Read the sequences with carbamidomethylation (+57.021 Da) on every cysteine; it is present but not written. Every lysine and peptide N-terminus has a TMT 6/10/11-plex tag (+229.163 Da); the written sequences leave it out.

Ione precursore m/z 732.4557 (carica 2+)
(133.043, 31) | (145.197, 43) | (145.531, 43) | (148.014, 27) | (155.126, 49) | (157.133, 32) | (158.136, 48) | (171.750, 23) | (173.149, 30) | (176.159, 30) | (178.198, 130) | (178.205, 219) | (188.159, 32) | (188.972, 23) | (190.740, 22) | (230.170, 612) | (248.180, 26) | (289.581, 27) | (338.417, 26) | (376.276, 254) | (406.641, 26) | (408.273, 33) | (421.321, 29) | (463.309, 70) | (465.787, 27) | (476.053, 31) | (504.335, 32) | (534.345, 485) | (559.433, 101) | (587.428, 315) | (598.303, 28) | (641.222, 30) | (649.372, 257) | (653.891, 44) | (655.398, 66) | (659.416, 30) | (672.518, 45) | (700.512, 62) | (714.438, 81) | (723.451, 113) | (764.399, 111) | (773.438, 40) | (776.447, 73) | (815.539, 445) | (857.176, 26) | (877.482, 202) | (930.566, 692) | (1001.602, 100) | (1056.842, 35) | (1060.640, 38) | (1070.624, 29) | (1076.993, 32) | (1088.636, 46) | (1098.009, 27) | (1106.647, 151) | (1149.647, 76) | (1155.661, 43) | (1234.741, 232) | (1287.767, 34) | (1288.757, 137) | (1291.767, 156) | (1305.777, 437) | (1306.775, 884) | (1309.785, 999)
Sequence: KLDDASK
Probability correct: 99%
Mods: only the fixed ones
Mass error: +0.3 ppm
Share of listed intensity explained: 46%
Bonds covered: 6 of 6
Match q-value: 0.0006
Marked peaks: 376.276 is y1, 463.309 is y2, 534.345 is y3, 649.372 is y4, 764.399 is y5, 877.482 is y6, 587.428 is b1, 700.512 is b2, 815.539 is b3, 930.566 is b4, 465.787 is b4(2+), 1001.602 is b5, 1088.636 is b6, 1070.624 is b6-H2O, 559.433 is a1, 672.518 is a2, 1060.640 is a6, 723.451 is precursor-H2O(2+), 230.170 is tag ion

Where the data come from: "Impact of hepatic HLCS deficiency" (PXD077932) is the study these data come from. Species sampled: Mus musculus. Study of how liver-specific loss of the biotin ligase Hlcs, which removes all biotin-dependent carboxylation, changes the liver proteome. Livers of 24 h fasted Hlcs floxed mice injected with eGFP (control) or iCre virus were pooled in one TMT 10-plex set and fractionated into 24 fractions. Conditions of this sample: run type: fraction series; material: liver; genotype: Hlcs floxed; time: 24 h fasted; tmt mix: eGFP-injected control and iCre-injected Hlcs liver knockout; fraction: 7. The proteins were cleaved with trypsin. These are HCD spectra acquired on Orbitrap Fusion Lumos.